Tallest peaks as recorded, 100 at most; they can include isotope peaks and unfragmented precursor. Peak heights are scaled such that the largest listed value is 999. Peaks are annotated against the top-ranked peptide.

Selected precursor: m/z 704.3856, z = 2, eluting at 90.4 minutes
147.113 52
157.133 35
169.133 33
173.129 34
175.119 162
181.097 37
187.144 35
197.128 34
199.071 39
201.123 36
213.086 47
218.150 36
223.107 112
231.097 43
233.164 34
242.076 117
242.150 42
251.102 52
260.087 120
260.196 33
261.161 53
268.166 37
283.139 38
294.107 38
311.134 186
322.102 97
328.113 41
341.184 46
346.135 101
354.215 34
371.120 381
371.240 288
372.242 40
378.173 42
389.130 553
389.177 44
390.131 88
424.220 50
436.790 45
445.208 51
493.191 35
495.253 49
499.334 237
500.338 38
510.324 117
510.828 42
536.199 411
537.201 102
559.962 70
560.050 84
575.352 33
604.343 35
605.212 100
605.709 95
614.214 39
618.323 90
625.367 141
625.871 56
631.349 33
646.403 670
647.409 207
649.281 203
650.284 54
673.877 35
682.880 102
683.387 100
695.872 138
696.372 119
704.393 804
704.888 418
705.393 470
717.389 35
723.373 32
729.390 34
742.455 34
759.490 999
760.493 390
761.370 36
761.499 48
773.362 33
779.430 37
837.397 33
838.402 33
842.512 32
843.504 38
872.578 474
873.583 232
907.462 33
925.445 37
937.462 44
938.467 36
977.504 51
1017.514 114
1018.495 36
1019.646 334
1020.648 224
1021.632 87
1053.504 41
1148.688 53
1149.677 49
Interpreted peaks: 175.119 y1, 371.240 y3, 499.334 y4, 646.403 y5, 759.490 y6, 872.578 y7, 436.790 y7++, 1019.646 y8, 510.324 y8++, 1148.688 y9, 625.367 y10++, 260.087 b2, 389.130 b3, 536.199 b4, 649.281 b5, 354.215 y3-NH3, 742.455 y6-NH3, 242.076 b2-H2O, 371.120 b3-H2O, 695.872 precursor-NH3++, 169.133 int PV-CO, 197.128 int PV, 213.086 int TE-H2O, 231.097 int TE, 233.164 int FI-CO, 261.161 int FI, 372.242 y3 isotope, 390.131 b3 isotope, 500.338 y4 isotope, 510.828 y8++ isotope, 537.201 b4 isotope, 625.871 y10++ isotope, 647.409 y5 isotope, 650.284 b5 isotope, 696.372 precursor-NH3++ isotope, 760.493 y6 isotope, 761.499 y6 2nd isotope, 873.583 y7 isotope, 1020.648 y8 isotope
First choice: [Carbamyl]-DTEFILFKPVR
Confidence in the match: 99%
Runners-up: none close
Theoretical neutral mass: 1406.7558 Da
Mass error: +0.6 ppm
Intensity explained: 61%
Bond coverage: 9 of 10
From protein: Conserved oligomeric Golgi complex subunit 3 (COG3, Q96JB2)
Residues: 776-786
Taxon: Homo sapiens
Neutral mass: 1406.757 Da
Order not fixed by the main ion series: P9-V10

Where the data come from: The sample is from Homo sapiens. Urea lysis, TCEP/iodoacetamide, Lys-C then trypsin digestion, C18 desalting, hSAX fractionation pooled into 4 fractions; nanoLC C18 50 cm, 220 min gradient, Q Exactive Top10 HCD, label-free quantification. Sample conditions: strain: NB4; material: cells; medium: RPMI-1640; method: label-free nanoLC-MS/MS, Q Exactive, Top10 HCD. Protease: trypsin. Acquired with HCD fragmentation.